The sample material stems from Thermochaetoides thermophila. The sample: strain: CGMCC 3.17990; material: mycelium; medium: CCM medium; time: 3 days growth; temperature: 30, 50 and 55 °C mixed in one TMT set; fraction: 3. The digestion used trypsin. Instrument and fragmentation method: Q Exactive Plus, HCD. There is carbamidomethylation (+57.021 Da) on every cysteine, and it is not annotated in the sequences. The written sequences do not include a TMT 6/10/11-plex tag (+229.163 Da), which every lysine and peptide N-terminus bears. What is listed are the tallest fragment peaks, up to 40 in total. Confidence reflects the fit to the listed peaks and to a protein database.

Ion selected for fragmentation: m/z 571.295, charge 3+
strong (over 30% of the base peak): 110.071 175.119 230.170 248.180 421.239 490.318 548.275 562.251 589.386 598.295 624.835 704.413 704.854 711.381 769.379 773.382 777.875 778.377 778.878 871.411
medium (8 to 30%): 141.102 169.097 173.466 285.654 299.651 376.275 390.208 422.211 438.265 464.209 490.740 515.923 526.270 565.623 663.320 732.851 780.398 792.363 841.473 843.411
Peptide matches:
1. AHCLCHDVNK, 99%
Chemical formula: C66[13C]8H120N20[15N]2O20S2
Backbone bonds with an ion: 8 of 9
Source protein: Uncharacterized protein (CTHT_0043980, G0S8Z4)
Species: Chaetomium thermophilum
Neutral mass: 1710.863 Da
Order not shown by the fragments: A1-H2
Peak labels:
y4	704.413
b7++	562.251
y2	490.318
y3	589.386
immonium H	110.071
b5	871.411
b3	598.295
b4	711.381
intact tag	230.170
y5++	421.239
y5	841.473
p-NH3+++	565.623
b3++	299.651
y1	376.275
b2	438.265
a5	843.411